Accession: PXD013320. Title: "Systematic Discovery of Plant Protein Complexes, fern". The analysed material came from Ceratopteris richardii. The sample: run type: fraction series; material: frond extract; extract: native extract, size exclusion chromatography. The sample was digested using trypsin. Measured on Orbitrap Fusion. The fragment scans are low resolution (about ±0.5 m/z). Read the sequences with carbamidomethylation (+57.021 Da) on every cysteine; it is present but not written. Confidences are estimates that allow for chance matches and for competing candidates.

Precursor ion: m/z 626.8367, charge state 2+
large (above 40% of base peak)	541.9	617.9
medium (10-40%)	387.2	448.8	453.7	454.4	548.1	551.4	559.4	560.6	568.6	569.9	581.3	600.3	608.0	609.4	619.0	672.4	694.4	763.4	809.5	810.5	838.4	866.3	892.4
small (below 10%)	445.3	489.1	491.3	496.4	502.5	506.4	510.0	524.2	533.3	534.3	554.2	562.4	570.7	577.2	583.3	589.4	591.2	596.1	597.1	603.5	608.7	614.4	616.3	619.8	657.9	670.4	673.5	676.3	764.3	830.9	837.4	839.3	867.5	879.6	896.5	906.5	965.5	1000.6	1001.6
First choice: IGADSHLGDVIR 0.99
PTMs: none; Chemical formula: C53H89N17O18; Calculated monoisotopic mass: 1251.6571 Da; Precursor mass error: +1.4 ppm; Bonds covered: 8 of 11; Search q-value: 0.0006; Source protein: Ferredoxin--nitrite reductase, chloroplastic (KP509_19G051000, A0A8T2SM98); Location: 592-603; Species: Ceratopteris richardii; Neutral mass: 1251.659 Da; Stretches of unproven order: I1-G2, A3-D4, I11-R12
Identified fragments:
m/z 387.2: y3
m/z 448.8: y8^2
m/z 502.5: y4
m/z 541.9: y10^2
m/z 559.4: y5
m/z 581.3: b6
m/z 617.9: precursor-H2O^2
m/z 672.4: y6
m/z 673.5: y6 iso1
m/z 676.3: b7-H2O
m/z 694.4: b7
m/z 809.5: y7
m/z 810.5: y7 iso1
m/z 866.3: b9
m/z 867.5: b9 iso1
m/z 896.5: y8
m/z 965.5: b10